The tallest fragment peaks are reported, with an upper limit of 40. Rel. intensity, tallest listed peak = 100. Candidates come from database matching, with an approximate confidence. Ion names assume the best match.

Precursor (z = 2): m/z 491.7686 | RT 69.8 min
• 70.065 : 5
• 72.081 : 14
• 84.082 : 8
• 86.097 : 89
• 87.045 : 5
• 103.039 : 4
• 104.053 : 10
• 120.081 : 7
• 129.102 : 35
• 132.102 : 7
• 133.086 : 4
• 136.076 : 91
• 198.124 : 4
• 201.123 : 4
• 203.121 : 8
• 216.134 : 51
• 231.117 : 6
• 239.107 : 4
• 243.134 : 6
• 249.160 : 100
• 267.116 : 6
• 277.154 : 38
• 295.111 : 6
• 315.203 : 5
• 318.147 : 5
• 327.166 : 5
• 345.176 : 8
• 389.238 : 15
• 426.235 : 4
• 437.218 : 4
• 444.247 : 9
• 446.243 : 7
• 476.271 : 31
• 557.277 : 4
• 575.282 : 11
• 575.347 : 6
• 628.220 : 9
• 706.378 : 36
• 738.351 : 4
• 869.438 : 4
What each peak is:
132.102 y1
389.238 y3
476.271 y4
575.347 y5
706.378 y6
869.438 y7
277.154 b2
243.134 y2-H2O
345.176 y6-NH3 2+
249.160 a2
198.124 internal SK-H2O
203.121 internal MV-CO
216.134 internal SK
231.117 internal MV
267.116 internal YM-CO
295.111 internal YM
315.203 internal VSK
318.147 internal MVS
444.247 internal VSKE
446.243 internal MVSK
72.081 imm V
84.082 imm K-NH3
86.097 imm L/I
104.053 imm M
136.076 imm Y
Possible identities:
* LYMVSKEL - firm
Modifications: none | Elemental formula: C45H75N9O13S | Error: +2.2 ppm | Matched intensity: 84% | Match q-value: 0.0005 | From protein: RNA cytosine C(5)-methyltransferase NSUN2 (NSUN2, Q08J23) | Protein positions: 560-567 | Taxon: Homo sapiens | Measured neutral mass: 981.523 Da | Order not fixed by the main ion series: K6-E7

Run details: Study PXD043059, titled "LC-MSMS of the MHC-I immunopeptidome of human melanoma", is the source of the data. The sample analysed here came from Homo sapiens. Conditions of this sample: extract: MHC class I immunoprecipitated peptides. Data were acquired on peptides that had not been treated with a protease. These spectra were measured on orbitrap.